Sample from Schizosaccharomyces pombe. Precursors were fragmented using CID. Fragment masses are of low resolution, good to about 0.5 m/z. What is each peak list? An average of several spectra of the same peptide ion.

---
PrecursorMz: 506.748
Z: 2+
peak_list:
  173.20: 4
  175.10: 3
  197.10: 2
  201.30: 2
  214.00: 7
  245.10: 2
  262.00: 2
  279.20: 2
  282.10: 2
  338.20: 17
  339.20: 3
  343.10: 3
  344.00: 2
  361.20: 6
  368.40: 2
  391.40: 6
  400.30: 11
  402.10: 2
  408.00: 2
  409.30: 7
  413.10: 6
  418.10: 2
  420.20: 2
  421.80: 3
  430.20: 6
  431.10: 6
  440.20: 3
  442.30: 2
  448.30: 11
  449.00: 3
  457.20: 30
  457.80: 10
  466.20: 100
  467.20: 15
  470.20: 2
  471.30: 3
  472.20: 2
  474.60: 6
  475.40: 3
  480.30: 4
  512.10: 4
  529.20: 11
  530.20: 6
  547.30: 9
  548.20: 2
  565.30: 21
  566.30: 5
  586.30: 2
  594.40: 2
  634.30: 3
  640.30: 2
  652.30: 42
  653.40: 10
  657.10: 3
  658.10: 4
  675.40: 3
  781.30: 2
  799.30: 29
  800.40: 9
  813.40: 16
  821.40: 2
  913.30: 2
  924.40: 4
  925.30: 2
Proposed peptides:
#1 VNM[+15.9949]SVGAYR	0.99
Mods: oxidation on M3
Molecular formula: C42H69N13O14S
Calculated monoisotopic mass: 1011.4808 Da
Backbone bonds with an ion: 8 of 8
Protein match: Aspartate aminotransferase, cytoplasmic (aat2, O42652)
Stretches of unproven order: none
Marked peaks: 175.10 (y1), 197.10 (b2-NH3), 338.20 (y2), 343.10 (b3-H2O), 361.20 (b3), 400.30 (y7(2+)), 409.30 (y3), 420.20 (a4), 430.20 (b4-H2O), 431.10 (b4-NH3), 448.30 (b4 or y8-H2O(2+)), 457.20 (y8(2+)), 466.20 (y4), 467.20 (y4 13C), 529.20 (b5-H2O), 547.30 (b5), 565.30 (y5), 566.30 (y5 13C), 586.30 (b6-H2O), 634.30 (y6-H2O), 652.30 (y6), 653.40 (y6 13C), 675.40 (b7), 781.30 (y7-H2O), 799.30 (y7), 800.40 (y7 13C), 821.40 (b8-NH3)